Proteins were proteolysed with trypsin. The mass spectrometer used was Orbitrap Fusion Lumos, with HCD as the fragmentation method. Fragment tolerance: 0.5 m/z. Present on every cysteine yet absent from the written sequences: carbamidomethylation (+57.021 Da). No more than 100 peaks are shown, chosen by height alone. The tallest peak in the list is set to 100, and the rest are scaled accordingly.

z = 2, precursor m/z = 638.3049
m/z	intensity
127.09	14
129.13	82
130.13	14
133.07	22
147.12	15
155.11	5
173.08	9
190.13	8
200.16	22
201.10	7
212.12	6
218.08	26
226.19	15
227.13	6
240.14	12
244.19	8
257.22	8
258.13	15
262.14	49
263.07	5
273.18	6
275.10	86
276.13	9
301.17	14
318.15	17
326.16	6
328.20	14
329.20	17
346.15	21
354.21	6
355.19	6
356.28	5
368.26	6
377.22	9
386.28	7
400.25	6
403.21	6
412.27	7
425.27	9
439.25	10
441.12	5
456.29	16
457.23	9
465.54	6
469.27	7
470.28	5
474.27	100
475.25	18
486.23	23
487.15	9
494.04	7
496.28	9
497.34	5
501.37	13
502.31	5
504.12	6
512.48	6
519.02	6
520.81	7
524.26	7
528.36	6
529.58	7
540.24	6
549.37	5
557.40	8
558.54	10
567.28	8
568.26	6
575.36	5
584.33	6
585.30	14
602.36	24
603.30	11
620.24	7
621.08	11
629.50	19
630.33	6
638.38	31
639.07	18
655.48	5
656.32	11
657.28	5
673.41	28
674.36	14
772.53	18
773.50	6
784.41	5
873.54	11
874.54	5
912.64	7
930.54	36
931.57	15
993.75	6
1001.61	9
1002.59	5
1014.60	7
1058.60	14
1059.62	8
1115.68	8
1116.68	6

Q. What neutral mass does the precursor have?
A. With 1.00728 as the proton mass, (m/z − 1.00728) × 2 = 1274.595 Da.

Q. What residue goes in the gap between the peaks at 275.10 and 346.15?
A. Delta = 71.05; match: alanine (A) (residue mass 71.04).

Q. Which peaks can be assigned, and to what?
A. 147.12: y1, 262.14: y2, 377.22: y3, 474.27: y4, 602.36: y5, 673.41: y6, 772.53: y7, 873.54: y8, 930.54: y9, 1001.61: y10, 501.37: y10++, 1058.60: y11, 1115.68: y12, 558.54: y12++, 218.08: b2, 275.10: b3, 346.15: b4, 403.21: b5, 1014.60: b11, 129.13: y1-H2O, 244.19: y2-H2O, 456.29: y4-H2O, 584.33: y5-H2O, 655.48: y6-H2O, 200.16: b2-H2O, 257.22: b3-H2O, 328.20: b4-H2O, 486.23: b6-H2O, 656.32: b8-H2O, 784.41: b9-H2O, 133.07: a1, 190.13: a2, 318.15: a4, 575.36: a7, 585.30: b7-H2O or y5-NH3, 629.50: precursor-H2O++, 475.25: y4 13C, 487.15: b6-H2O 13C, 657.28: b8-H2O 13C, 773.50: y7 13C, 874.54: y8 13C, 931.57: y9 13C, 1002.59: y10 13C, 1059.62: y11 13C, 1116.68: y12 13C

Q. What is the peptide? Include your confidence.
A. CGGAGTVAKPDDK
Certainty: very strong
Alternatives: none

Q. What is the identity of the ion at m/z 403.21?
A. The peak at m/z 403.21 is assigned to b5, which represents the first 5 residues (CGGAG), charge 1+.

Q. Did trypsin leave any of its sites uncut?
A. Count: 0.